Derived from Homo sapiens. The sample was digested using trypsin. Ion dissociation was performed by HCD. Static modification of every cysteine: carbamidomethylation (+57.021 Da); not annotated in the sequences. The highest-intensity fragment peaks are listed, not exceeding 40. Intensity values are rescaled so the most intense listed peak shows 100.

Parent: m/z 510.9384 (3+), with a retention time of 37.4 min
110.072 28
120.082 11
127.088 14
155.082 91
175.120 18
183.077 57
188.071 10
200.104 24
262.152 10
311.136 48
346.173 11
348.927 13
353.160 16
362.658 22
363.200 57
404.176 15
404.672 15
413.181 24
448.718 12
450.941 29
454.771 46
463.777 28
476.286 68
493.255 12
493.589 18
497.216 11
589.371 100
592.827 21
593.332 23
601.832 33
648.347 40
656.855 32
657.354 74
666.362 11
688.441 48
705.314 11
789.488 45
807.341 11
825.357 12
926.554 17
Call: (ac)-SAQFEHTVLITSR
Confidence: 99%
Modifications: acetylation on the N-terminus; Chemical formula: C67H107N19O22; Share of listed intensity explained: 72%; Bond coverage: 9 of 12; Protein match: Methionine aminopeptidase 1D, mitochondrial (METAP1D, Q6UB28); Protein positions: 311-323; Observed mass: 1529.793 Da; Residues the ladder does not order: S1-Q3, F4-E5
Ions assigned: y5 (589.371), y11-NH3++ (657.354), y4 (476.286), y3 (363.200), b2-H2O (183.077), b3-H2O (311.136), y6 (688.441), y8-H2O++ (454.771), y7 (789.488), y10++ (601.832), y11-H2O++ (656.855), y8++ (463.777), imm(H) (110.072), b7-H2O++ (413.181), internal-AQ (200.104), y10-H2O++ iso1 (593.332), b6-H2O++ (362.658), y10-H2O++ (592.827), y1 (175.120), y8 (926.554), b7-H2O (825.357), imm(F) (120.082), y3-NH3 (346.173), y2 (262.152)